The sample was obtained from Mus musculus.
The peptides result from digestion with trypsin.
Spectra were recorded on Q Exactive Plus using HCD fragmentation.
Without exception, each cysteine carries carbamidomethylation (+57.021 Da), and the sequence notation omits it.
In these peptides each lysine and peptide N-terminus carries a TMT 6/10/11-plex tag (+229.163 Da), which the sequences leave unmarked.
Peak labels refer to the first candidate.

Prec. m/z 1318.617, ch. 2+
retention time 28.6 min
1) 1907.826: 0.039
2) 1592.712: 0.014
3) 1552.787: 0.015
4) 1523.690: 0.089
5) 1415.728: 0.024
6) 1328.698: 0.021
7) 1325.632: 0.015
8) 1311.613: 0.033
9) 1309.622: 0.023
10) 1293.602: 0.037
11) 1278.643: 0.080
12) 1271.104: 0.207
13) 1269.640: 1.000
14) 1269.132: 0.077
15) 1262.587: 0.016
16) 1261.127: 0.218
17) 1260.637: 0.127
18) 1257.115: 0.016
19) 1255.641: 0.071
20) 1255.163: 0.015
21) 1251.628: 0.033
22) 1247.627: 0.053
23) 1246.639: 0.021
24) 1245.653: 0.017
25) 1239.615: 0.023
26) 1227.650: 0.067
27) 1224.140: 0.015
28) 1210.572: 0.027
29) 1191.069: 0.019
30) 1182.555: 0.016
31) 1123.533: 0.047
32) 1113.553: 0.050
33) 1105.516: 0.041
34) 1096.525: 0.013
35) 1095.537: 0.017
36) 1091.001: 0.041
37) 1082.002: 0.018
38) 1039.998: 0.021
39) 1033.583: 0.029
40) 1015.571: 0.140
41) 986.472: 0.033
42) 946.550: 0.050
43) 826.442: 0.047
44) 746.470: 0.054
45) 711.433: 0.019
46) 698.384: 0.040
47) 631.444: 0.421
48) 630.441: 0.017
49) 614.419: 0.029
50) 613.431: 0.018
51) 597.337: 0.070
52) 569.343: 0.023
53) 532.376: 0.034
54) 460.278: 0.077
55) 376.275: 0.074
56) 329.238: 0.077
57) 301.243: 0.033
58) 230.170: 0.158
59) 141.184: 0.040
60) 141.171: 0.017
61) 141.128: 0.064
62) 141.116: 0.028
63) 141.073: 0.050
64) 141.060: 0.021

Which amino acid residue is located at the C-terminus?
Lysine, i.e. K.

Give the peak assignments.
m/z 230.170: tag ion
m/z 301.243: a1
m/z 329.238: b1
m/z 376.275: y1
m/z 460.278: b2
m/z 532.376: y2
m/z 569.343: a3
m/z 597.337: b3
m/z 613.431: y3-H2O
m/z 614.419: y3-NH3
m/z 631.444: y3
m/z 698.384: b4
m/z 746.470: y4
m/z 826.442: b5
m/z 946.550: y6
m/z 986.472: b6
m/z 1015.571: y7-H3PO4
m/z 1039.998: y16-H3PO4^2
m/z 1082.002: b17-H3PO4^2
m/z 1095.537: y7-H2O
m/z 1096.525: y7-NH3
m/z 1105.516: b7-H2O
m/z 1113.553: y7
m/z 1123.533: b7
m/z 1210.572: b8
m/z 1227.650: y9-H3PO4
m/z 1269.640: p-H3PO4^2
m/z 1293.602: b9-H2O
m/z 1309.622: p-H2O^2
m/z 1311.613: b9
m/z 1325.632: y9
m/z 1328.698: y10-H3PO4
m/z 1415.728: y11-H3PO4
m/z 1523.690: b11
m/z 1552.787: y12-H3PO4
m/z 1592.712: b12-H3PO4
m/z 1907.826: b15-H3PO4

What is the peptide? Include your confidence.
{"VMHTQCHSTPDS[+79.9663]AEDVRK": "99%"}